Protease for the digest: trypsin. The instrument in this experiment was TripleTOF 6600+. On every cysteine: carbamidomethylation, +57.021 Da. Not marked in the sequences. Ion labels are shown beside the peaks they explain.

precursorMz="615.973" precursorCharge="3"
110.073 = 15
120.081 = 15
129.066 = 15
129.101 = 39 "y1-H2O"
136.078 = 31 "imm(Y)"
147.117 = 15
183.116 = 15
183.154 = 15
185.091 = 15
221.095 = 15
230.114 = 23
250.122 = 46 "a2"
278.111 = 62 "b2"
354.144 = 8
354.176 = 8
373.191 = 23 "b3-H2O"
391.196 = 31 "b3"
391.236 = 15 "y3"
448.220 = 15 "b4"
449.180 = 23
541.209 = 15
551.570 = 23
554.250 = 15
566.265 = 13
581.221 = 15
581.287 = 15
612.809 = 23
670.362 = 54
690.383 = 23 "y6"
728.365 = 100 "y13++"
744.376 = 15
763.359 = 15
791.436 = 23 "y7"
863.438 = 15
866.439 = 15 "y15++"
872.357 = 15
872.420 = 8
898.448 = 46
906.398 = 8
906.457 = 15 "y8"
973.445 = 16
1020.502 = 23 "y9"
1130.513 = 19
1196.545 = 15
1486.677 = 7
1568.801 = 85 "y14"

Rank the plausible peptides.
NYIGYSKNDTEVAMIK
Probability correct: 99%

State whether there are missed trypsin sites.
1, located after K7.

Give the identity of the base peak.
For m/z 728.365, the assignment is y13++: the last 13 residues (GYSKNDTEVAMIK), charge 2+.

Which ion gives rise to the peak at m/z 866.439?
m/z 866.439 = y15++; the last 15 residues (YIGYSKNDTEVAMIK), charge 2+.